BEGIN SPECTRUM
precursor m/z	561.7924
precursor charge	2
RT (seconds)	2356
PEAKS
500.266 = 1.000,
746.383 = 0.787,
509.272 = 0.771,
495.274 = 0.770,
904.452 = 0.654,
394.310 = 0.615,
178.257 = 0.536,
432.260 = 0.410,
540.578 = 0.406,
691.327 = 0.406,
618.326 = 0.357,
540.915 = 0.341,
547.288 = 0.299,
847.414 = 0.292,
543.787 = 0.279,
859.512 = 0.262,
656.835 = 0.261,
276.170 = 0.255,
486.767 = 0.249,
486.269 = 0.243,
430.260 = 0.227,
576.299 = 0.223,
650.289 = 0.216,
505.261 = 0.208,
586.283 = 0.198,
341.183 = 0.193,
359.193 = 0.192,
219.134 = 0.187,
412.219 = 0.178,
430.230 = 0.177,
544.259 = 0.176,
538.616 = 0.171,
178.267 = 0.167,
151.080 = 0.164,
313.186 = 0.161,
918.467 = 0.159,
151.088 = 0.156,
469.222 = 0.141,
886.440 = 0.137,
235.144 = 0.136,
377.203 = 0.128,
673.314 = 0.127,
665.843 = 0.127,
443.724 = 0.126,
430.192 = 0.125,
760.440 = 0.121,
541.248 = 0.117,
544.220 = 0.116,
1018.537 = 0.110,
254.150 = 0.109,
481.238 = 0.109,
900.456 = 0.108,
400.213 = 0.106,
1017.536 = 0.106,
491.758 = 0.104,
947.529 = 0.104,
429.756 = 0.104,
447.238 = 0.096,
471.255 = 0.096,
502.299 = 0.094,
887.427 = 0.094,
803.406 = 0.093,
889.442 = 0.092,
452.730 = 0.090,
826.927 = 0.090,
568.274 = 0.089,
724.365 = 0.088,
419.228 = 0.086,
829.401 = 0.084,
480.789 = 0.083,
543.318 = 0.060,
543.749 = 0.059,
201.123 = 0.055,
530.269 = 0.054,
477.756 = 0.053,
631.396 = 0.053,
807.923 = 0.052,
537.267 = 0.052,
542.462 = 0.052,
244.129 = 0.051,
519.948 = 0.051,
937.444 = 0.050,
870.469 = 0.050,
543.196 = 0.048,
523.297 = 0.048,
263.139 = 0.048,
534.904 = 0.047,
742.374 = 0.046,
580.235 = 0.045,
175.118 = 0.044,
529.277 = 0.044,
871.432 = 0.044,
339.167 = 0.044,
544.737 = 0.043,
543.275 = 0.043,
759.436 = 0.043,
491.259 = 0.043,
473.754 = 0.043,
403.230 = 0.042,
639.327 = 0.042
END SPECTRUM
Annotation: 219.134 -> y2, 377.203 -> y4, 505.261 -> y5, 576.299 -> y6, 691.327 -> y7, 847.414 -> y9, 276.170 -> b2, 432.260 -> b4, 547.288 -> b5, 618.326 -> b6, 746.383 -> b7, 803.406 -> b8, 904.452 -> b9, 452.730 -> b9^2, 1017.536 -> b10, 509.272 -> b10^2, 201.123 -> y2-18, 359.193 -> y4-18, 673.314 -> y7-18, 829.401 -> y9-18, 529.277 -> b5-18, 886.440 -> b9-18, 887.427 -> b9-17, 443.724 -> b9-18^2, 500.266 -> b10-18^2, 1018.537 -> b10 13C
First choice: FKGVDAQGTLS
Match probability: 0.99
Mods: none
Formula: C49H79N13O17
Precursor error: -1.3 ppm
Backbone bonds with an ion: 8 of 10
Protein match: Myelin basic protein (MBP, P02686)
Measured neutral mass: 1121.570 Da
Order taken from the database: F1-K2, G3-V4

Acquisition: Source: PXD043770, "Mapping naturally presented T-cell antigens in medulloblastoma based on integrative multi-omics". Derived from Homo sapiens. The sample: material: brain tumor tissue; clinical group: medulloblastoma; extract: HLA class I immunoprecipitation (W6/32). The analysis was done without digesting the sample with a protease. How were the spectra acquired? On Orbitrap Fusion Lumos, using CID.